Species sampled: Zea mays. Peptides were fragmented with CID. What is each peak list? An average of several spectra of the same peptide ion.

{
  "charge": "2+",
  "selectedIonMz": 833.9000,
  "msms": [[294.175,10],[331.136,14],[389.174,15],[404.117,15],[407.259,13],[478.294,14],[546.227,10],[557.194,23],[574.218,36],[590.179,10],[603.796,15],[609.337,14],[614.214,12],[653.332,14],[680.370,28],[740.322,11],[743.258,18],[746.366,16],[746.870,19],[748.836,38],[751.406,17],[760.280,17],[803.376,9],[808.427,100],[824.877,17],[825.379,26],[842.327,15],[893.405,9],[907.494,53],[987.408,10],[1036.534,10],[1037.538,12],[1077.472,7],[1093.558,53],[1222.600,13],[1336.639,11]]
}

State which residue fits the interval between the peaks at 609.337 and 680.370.
The gap is 71.033, which matches alanine (A), residue mass 71.037.

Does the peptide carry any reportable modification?
Reportable modification: yes; carbamidomethylation on C3.

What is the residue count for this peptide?
Residues: 16.

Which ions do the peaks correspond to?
[(294.18, "y2"), (407.26, "y3"), (478.29, "y4"), (609.34, "y5"), (680.37, "y6"), (751.41, "y7"), (808.43, "y8"), (907.49, "y9"), (1036.53, "y10"), (1093.56, "y11"), (1222.60, "y12"), (1336.64, "y13"), (748.84, "y14++"), (331.14, "b3"), (574.22, "b5"), (760.28, "b7"), (987.41, "b10"), (740.32, "y14-NH3++"), (557.19, "b5-NH3"), (614.21, "b6-NH3"), (743.26, "b7-NH3"), (842.33, "b8-NH3"), (546.23, "a5"), (824.88, "parent-H2O++"), (825.38, "parent-NH3++"), (404.12, "internal C(cam)NE"), (1037.54, "y10 iso1")]

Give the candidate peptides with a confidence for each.
GLC(cam)NEGEVGAAMALFK 99%

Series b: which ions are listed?
b3, b5, b7 and b10.

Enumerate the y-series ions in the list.
y2, y3, y4, y5, y6, y7, y8, y9, y10, y11, y12, y13 and y14.

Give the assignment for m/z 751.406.
m/z 751.406 is due to y7, that is, the last 7 residues (AAMALFK), charge 1+.